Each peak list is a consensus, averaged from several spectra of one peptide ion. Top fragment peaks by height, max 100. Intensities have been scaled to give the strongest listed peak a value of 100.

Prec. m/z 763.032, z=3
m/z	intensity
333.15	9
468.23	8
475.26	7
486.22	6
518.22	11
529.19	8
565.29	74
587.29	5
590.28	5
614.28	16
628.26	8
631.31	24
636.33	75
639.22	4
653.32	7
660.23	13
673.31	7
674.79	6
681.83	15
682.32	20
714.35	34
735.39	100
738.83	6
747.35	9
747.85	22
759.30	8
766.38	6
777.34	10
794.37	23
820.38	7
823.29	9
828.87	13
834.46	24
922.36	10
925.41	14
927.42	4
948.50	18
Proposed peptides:
  GFQQGLYMGN(deam)GGGANVVAPGYTK - very strong, 98%
PTMs: deamidation on N10
Chemical formula: C101H151N27O32S
Share of listed intensity explained: 75%
Cleavages seen: 11 of 22
Order not fixed by the main ion series: G1-Q3, Q4-L6, N10-A14, G20-K23
Peaks accounted for: y4 (468.23), y5 (565.29), y6 (636.33), y7 (735.39), y8 (834.46), y9 (948.50), y14^2 (653.32), y15^2 (681.83), y16^2 (747.35), y17^2 (828.87), b3 (333.15), b6 (631.31), b7 (794.37), b8 (925.41), y13-17^2 (587.29), y15-17^2 (673.31), y16-17^2 (738.83), b6-17 (614.28), b7-17 (777.34), a7 (766.38), y15^2 13C (682.32)

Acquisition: The sample was prepared from Zea mays. Spectra were acquired by CID fragmentation.